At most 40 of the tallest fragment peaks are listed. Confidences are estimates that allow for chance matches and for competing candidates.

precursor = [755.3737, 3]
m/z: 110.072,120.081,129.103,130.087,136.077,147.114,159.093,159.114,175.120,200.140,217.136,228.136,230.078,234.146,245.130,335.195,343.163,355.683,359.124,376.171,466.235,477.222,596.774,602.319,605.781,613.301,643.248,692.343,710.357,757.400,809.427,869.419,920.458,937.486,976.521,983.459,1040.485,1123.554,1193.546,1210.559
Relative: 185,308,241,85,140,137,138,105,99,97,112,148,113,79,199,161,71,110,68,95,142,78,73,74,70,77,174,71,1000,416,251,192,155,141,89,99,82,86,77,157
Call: DNEFHLLNGTSVQVPFMTSK
Chance of being right: 0.99
Molecular formula: C100H154N26O32S
Monoisotopic mass: 2263.0943 Da
Precursor error: +2.2 ppm
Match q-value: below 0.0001
Observed mass: 2263.099 Da
Identified fragments: 110.072 imm H | 120.081 imm F | 129.103 y1-H2O | 130.087 y1-NH3 | 147.114 y1 | 159.093 y3-H2O²⁺ | 200.140 int LN-CO | 217.136 int PF-CO | 228.136 int LN | 230.078 b2 | 234.146 y2 | 245.130 int PF | 335.195 y3 | 355.683 y6²⁺ | 359.124 b3 | 376.171 int PFM | 466.235 y4 | 477.222 int PFMT | 605.781 b11-H2O²⁺ | 613.301 y5 | 643.248 b5 | 692.343 y6-H2O | 710.357 y6 | 809.427 y7 | 869.419 b7 | 920.458 y8-NH3 | 937.486 y8 | 983.459 b8 | 1040.485 b9 | 1210.559 b11-H2O

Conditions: The peptides come from proteins digested with trypsin. Fragmentation was done with HCD.